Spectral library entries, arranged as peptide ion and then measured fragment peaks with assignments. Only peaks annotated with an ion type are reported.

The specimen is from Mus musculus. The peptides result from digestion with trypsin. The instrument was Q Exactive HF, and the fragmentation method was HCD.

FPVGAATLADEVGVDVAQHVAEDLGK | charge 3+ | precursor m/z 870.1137
(120.0811,56) (immonium F)
(129.1024,53) (y1-H2O)
(130.0861,21) (y1-NH3)
(147.1128,30) (y1)
(157.0969,12) (int. VG)
(169.1336,57) (int. PV-CO)
(186.1238,21) (y2-H2O)
(187.0710,13) (int. AD)
(197.1282,27) (int. PV)
(200.1027,11) (int. AQ)
(204.1342,78) (y2)
(215.1026,11) (int. VD)
(217.1336,85) (a2)
(245.0765,23) (int. DE)
(245.1285,100) (b2)
(254.1502,31) (int. PVG)
(272.1237,21) (int. GVD)
(316.1140,20) (int. ADE)
(317.2179,80) (y3)
(325.1867,43) (int. PVGA)
(344.1965,31) (b3)
(371.1925,16) (int. VGVD)
(396.2243,42) (int. PVGAA)
(401.2146,26) (b4)
(432.2460,41) (y4)
(434.7312,19) (y8(2+))
(444.2620,30) (a5)
(472.2548,31) (b5)
(515.2963,16) (a6)
(534.2777,14) (y10(2+))
(543.2919,24) (b6)
(561.2885,18) (y5)
(583.8100,14) (y11(2+))
(632.3253,55) (y6)
(644.3353,14) (b7)
(719.3701,15) (y14(2+))
(731.3919,35) (y7)
(757.4161,14) (b8)
(768.9041,18) (y15(2+))
(821.0840,12) (y25(3+))
(833.4193,13) (y16(2+))
(868.4504,58) (y8)
(926.4583,18) (y18(2+))
(943.4851,19) (b10)
(979.4890,15) (y9-NH3)
(982.9976,14) (y19(2+))
(996.5128,16) (y9)
(1033.5162,13) (y20(2+))
(1067.5403,45) (y10)
(1072.5247,24) (b11)
(1166.6084,15) (y11)
(1281.6492,42) (y12)
(1380.7155,14) (y13)
(1437.7296,50) (y14)
ID confidence: 0.95

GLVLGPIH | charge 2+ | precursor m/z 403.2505
(143.1180,70) (a2)
(156.0769,100) (y1)
(171.1128,30) (b2)
(251.1502,11) (y2-H2O)
(270.1815,17) (b3)
(348.2032,15) (y3-H2O)
(366.2144,10) (y3)
(423.2340,41) (y4)
(536.3179,22) (y5)
(635.3851,10) (y6)
ID confidence: 0.98